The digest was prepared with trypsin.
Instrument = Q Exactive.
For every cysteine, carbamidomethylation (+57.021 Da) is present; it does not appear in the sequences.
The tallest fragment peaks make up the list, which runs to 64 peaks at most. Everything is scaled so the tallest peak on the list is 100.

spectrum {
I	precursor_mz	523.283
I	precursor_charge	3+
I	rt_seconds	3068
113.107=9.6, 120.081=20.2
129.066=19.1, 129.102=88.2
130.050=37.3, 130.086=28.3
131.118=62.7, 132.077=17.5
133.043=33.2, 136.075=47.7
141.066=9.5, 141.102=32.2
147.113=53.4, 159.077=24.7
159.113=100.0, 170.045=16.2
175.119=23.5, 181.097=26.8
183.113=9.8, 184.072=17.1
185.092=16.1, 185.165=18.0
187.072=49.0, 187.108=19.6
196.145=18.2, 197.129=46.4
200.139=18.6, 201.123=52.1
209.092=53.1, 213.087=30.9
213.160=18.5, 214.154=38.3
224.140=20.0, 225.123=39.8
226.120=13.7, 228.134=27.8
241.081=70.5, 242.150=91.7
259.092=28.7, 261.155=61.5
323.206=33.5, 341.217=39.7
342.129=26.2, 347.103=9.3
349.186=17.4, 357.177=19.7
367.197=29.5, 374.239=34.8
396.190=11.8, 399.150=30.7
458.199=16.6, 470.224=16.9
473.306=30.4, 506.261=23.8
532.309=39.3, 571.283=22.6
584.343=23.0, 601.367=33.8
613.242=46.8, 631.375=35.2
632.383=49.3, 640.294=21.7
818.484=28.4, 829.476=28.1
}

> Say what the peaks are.
147.113 is y(1), 261.155 is y(2), 374.239 is y(3), 473.306 is y(4), 601.367 is y(5), 829.476 is y(7), 242.150 is b(2), 640.294 is b(6), 129.102 is y(1)-H2O, 130.086 is y(1)-NH3, 584.343 is y(5)-NH3, 224.140 is b(2)-H2O, 225.123 is b(2)-NH3, 214.154 is a(2), 341.217 is IQV internal, 342.129 is PDE internal, 357.177 is DIQ internal, 399.150 is PDEG internal, 613.242 is PDEGVD internal

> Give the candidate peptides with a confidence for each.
{"LQPDEGVDIQVLNK": "secure"}

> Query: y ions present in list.
y1, y2, y3, y4, y5 and y7.

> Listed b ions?
b2 and b6.

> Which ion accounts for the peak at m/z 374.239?
m/z 374.239 corresponds to y(3), i.e. the last 3 residues (LNK), charge 1+.